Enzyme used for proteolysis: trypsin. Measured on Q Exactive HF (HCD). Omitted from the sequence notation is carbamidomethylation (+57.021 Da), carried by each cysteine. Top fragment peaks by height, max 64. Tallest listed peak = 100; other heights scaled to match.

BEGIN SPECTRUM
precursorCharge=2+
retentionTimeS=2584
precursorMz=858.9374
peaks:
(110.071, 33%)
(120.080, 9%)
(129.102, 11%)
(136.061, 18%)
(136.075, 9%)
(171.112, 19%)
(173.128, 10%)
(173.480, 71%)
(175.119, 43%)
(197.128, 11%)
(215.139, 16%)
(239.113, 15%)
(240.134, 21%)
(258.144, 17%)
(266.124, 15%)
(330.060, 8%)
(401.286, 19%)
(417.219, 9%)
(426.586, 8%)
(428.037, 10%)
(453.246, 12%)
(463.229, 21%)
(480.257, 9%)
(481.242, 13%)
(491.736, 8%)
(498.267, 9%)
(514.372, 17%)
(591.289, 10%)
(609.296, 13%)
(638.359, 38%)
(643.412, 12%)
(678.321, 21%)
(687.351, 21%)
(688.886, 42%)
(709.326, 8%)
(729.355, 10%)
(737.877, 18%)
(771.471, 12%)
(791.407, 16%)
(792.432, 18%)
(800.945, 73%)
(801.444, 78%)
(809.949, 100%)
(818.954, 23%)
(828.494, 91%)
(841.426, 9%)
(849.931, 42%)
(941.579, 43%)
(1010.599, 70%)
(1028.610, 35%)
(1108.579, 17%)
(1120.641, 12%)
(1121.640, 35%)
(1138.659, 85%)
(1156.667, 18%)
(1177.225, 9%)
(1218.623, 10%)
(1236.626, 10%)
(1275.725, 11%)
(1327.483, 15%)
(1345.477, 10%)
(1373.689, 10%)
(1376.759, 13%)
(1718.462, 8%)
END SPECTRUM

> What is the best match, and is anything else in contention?
EITHQS[+79.9663]IGQELLIR
Estimated probability: 99%

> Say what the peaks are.
809.949 precursor-H3PO4^2, 828.494 y7, 1138.659 y10-H3PO4, 1010.599 y9-H3PO4, 941.579 y8, 175.119 y1, 849.931 precursor-H2O^2, 688.886 y12-H3PO4^2, 638.359 y11-H3PO4^2, 110.071 imm. H, 678.321 b6-H3PO4, 687.351 y11^2, 463.229 b4-H2O, 401.286 y3, 171.112 internal-IG, 737.877 y12^2, 1108.579 y9, 514.372 y4, 791.407 b7-H3PO4, 215.139 a2, 239.113 internal-TH, 266.124 internal-HQ, 481.242 b4, 609.296 b5, 1376.759 y12-H3PO4, 771.471 y6, 643.412 y5, 453.246 a4, 1275.725 y11-H3PO4, 1373.689 y11, 591.289 b5-H2O, 1236.626 y10, 729.355 y12-NH3^2, 1218.623 b11-H3PO4, 480.257 internal-ITHQ

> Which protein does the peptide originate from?
Translation initiation factor IF-3 (infC, A0A9E6ZS41), residues 127 to 140.